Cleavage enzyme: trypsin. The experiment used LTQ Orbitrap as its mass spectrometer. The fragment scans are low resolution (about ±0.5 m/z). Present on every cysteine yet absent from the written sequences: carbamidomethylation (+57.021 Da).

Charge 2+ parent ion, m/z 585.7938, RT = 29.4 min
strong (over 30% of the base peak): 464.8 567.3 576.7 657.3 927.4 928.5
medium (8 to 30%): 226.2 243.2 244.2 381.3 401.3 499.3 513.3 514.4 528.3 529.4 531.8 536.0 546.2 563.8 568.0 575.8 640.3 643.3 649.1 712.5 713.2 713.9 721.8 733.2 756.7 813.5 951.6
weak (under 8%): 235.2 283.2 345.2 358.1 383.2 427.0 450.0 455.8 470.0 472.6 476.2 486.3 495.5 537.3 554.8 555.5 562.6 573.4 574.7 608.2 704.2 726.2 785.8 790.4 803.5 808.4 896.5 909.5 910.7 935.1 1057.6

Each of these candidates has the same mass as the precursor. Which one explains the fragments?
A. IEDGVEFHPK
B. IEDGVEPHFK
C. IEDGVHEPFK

Candidate A.

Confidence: confident, 99%
Peak identities:
b8 927.4
y8 928.5
y5 657.3
precursor-H2O++ 576.7
y8++ 464.8
b2 243.2
y7 813.5
y4 528.3
y3 381.3
y5-NH3 640.3
y2-H2O 226.2
y6 756.7
b6 643.3
b7 790.4
b3 358.1
a5 486.3
b8-H2O 909.5
y9 1057.6